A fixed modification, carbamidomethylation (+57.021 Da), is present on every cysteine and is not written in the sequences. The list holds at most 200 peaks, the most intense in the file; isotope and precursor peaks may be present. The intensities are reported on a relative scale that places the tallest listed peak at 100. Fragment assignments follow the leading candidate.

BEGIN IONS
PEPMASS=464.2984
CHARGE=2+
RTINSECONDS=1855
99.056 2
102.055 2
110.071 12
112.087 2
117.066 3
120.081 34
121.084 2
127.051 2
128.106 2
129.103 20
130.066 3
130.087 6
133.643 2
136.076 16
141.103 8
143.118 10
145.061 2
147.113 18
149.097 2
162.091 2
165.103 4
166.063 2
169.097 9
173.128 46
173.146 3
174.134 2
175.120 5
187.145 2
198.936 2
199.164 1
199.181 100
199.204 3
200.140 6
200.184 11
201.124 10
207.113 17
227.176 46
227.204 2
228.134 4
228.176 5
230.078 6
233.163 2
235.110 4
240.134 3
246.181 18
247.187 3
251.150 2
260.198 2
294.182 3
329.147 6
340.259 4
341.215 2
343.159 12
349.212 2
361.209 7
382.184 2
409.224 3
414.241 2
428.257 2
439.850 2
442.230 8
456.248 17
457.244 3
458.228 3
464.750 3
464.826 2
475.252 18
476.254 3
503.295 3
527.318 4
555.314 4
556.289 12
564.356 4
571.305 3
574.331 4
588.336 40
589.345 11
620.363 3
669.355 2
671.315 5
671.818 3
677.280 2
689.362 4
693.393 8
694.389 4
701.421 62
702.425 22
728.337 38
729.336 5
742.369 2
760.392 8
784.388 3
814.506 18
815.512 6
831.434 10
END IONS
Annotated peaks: 199.181 (a2), 701.421 (y6), 227.176 (b2), 588.336 (y5), 702.425 (y6 iso1), 129.103 (y1-H2O), 475.252 (y4), 246.181 (y2), 147.113 (y1), 814.506 (y7), 456.248 (internal ILND), 343.159 (internal LND), 589.345 (y5 iso1), 200.184 (a2 iso1), 442.230 (internal LNDV), 361.209 (y3), 230.078 (internal ND), 130.087 (y1-NH3), 200.140 (internal LN-CO), 329.147 (internal NDV), 815.512 (y7 iso1), 340.259 (b3), 228.134 (internal LN), 458.228 (y4-NH3), 457.244 (y4-H2O), 476.254 (y4 iso1), 247.187 (y2 iso1), 571.305 (y5-NH3)
Peptide: LLILNDVK (99%)
Modified residues: none | Formula: C43H78N10O12 | Mass error: +2.3 ppm | Stretches of unproven order: none

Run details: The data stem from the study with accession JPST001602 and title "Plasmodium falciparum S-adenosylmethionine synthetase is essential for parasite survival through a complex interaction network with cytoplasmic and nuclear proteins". Biotin labelling (50 µM); streptavidin bead enrichment; SP3 tryptic digestion; nanoLC on HSS-T3 C18 with a 40-min gradient; Orbitrap Exploris 480 positive-mode DDA Top10; label-free quantification in MaxQuant; three technical replicates. Recorded for this sample: organism: Plasmodium falciparum; strain: NF54; extract: streptavidin pull-down of biotinylated proteins; method: nanoLC-MS/MS Orbitrap Exploris 480 DDA positive mode. Digestion enzyme: trypsin. Note that fragmentation was by HCD.